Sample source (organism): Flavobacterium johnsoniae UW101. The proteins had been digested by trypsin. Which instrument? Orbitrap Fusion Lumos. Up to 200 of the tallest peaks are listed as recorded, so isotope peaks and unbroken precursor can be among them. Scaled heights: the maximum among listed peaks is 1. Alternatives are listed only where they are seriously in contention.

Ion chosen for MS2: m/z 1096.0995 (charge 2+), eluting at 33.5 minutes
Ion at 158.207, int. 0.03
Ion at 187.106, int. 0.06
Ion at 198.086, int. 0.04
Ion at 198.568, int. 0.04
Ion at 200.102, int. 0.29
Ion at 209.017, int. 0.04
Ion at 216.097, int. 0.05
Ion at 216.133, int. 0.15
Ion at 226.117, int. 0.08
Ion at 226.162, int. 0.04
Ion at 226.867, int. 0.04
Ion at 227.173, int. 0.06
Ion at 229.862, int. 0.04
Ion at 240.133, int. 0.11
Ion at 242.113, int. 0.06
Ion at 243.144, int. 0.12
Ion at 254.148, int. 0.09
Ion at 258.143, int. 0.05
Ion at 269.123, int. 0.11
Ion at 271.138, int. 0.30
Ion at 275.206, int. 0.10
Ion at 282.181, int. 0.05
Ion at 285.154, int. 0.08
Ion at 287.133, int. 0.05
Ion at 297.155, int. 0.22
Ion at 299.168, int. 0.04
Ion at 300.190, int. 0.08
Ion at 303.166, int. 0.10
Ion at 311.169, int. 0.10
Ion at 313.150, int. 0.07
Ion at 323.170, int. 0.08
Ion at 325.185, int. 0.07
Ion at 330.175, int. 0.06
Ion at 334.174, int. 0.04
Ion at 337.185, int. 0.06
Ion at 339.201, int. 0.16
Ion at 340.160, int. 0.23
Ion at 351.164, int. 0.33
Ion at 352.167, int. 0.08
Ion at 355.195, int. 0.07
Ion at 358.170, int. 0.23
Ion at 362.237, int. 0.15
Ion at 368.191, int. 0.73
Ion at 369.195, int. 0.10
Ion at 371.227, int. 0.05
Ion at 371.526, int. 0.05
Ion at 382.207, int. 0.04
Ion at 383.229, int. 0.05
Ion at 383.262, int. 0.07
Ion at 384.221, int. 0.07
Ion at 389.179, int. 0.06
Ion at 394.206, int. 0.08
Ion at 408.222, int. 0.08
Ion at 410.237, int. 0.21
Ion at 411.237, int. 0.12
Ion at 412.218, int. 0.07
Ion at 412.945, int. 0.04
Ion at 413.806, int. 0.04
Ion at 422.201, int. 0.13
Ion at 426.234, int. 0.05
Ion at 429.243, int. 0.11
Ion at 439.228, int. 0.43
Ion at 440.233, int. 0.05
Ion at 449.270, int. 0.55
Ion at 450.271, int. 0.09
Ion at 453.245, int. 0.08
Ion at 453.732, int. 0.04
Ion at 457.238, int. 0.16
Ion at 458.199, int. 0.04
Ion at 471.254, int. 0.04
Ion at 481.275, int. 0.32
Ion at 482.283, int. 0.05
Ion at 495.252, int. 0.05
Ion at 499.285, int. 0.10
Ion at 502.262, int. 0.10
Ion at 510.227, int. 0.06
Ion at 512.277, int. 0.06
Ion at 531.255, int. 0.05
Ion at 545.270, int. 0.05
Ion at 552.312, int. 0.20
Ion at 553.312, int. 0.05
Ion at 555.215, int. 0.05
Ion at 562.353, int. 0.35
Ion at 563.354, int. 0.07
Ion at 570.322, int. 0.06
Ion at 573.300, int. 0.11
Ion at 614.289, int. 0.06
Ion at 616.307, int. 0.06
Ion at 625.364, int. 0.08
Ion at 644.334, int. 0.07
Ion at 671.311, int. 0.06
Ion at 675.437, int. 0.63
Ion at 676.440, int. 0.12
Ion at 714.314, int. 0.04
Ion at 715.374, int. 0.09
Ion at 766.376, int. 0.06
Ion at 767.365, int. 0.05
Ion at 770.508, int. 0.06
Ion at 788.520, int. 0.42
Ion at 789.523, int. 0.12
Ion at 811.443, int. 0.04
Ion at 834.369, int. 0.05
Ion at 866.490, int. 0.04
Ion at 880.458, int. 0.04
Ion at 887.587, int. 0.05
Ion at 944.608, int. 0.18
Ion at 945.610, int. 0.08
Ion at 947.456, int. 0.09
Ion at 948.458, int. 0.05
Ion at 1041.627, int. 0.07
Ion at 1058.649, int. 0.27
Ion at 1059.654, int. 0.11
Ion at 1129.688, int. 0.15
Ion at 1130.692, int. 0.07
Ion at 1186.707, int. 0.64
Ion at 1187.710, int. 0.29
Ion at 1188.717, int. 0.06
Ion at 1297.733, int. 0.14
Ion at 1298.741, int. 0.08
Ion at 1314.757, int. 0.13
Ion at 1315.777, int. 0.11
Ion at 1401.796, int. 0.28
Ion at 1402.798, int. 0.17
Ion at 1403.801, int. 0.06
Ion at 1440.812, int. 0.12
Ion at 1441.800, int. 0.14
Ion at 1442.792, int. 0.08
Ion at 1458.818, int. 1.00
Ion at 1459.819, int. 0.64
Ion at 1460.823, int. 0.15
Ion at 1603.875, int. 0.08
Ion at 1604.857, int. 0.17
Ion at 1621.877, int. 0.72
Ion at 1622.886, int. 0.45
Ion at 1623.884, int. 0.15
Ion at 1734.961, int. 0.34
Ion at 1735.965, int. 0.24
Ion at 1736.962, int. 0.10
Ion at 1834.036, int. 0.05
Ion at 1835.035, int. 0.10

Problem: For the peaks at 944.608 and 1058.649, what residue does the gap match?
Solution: A gap of 114.041 fits asparagine (N), residue mass 114.043.

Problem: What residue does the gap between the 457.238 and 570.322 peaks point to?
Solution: The peaks are 113.084 apart, matching leucine or isoleucine (L/I) with residue mass 113.084.

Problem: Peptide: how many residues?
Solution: It has 23 residues.

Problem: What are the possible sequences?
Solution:
- GAAASVLYGSQGANGVILLSSKK	almost certain

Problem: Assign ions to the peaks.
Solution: 187.106 internal SV, 198.086 internal SQ-H2O, 200.102 b3, 216.097 internal SQ, 216.133 internal SK, 227.173 internal IL, 240.133 internal ASV-H2O, 243.144 a4, 258.143 internal ASV, 271.138 b4, 275.206 y2, 282.181 internal SVL-H2O, 285.154 internal SSK-H2O, 300.190 internal SVL, 303.166 internal SSK, 330.175 a5, 334.174 internal LYG, 340.160 b5-H2O, 358.170 b5, 362.237 y3, 371.227 internal ASVL, 383.262 internal GVIL, 384.221 internal NGVI, 429.243 a6, 439.228 b6-H2O, 440.233 b6-H2O M+1, 449.270 y4, 450.271 y4 M+1, 457.238 b6, 552.312 b7-H2O, 553.312 b7-H2O M+1, 562.353 y5, 563.354 y5 M+1, 570.322 b7, 675.437 y6, 676.440 y6 M+1, 715.374 b8-H2O, 770.508 y7-H2O, 788.520 y7, 789.523 y7 M+1, 811.443 y16^2, 887.587 y8, 944.608 y9, 945.610 y9 M+1, 1041.627 y10-NH3, 1058.649 y10, 1059.654 y10 M+1, 1129.688 y11, 1130.692 y11 M+1, 1186.707 y12, 1187.710 y12 M+1, 1188.717 y12 M+2, 1297.733 y13-NH3, 1298.741 y13-NH3 M+1, 1314.757 y13, 1401.796 y14, 1402.798 y14 M+1, 1403.801 y14 M+2, 1440.812 y15-H2O, 1441.800 y15-NH3, 1442.792 y15-NH3 M+1, 1458.818 y15, 1459.819 y15 M+1, 1460.823 y15 M+2, 1603.875 y16-H2O, 1604.857 y16-NH3, 1621.877 y16, 1622.886 y16 M+1, 1623.884 y16 M+2, 1734.961 y17, 1735.965 y17 M+1, 1736.962 y17 M+2, 1834.036 y18, 1835.035 y18 M+1

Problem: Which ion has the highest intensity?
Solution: It is y15 at m/z 1458.818: the last 15 residues (GSQGANGVILLSSKK), charge 1+.

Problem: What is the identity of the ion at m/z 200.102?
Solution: The ion b3 gives the peak at m/z 200.102; it corresponds to the first 3 residues (GAA), charge 1+.

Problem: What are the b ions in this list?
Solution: b3, b4, b5, b6 and b7.

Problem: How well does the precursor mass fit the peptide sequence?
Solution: Referenced to the computed m/z of 1096.1077, the error is -7.5 ppm.